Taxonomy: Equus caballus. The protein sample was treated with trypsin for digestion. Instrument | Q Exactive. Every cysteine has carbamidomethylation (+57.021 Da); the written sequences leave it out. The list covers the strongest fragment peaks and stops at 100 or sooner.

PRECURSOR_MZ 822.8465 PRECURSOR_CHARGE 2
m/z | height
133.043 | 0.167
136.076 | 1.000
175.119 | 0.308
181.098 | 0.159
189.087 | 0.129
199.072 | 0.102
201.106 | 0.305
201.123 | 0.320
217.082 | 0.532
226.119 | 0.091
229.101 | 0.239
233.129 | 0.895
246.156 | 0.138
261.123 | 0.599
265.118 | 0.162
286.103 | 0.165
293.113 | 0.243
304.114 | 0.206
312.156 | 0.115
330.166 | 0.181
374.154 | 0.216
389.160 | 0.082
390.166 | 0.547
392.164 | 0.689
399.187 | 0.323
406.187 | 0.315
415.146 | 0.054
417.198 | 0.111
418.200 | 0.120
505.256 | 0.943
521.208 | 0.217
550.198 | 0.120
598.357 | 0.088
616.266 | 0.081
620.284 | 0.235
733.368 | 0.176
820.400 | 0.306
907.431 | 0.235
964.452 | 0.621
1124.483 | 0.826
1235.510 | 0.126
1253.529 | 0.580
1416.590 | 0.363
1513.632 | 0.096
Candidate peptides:
1. MPYECGSSLDVCAR [99%]
Formula: C66H105N19O24S3
Precursor error: +2.6 ppm
Explained intensity: 82%
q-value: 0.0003
Protein match: Complement component C7 (C7, A0A9L0TLN0)
Protein's organism: Equus caballus
Precursor neutral mass: 1643.678 Da
Ion assignments: 133.04 -> Imm-C(cam), 136.08 -> Imm-Y, 175.12 -> y_1, 201.11 -> a_2, 201.12 -> int(SL), 229.10 -> b_2, 233.13 -> int(PY-CO), 246.16 -> y_2, 261.12 -> int(PY), 265.12 -> int(YE-CO), 293.11 -> int(YE), 374.15 -> b_3-H2O, 389.16 -> y_3-NH3, 390.17 -> int(PYE), 392.16 -> b_3, 406.19 -> y_3, 505.26 -> y_4, 521.21 -> b_4, 550.20 -> int(PYEC), 620.28 -> y_5, 733.37 -> y_6, 820.40 -> y_7, 907.43 -> y_8, 964.45 -> y_9, 1124.48 -> y_10, 1235.51 -> y_11-H2O, 1253.53 -> y_11, 1416.59 -> y_12, 1513.63 -> y_13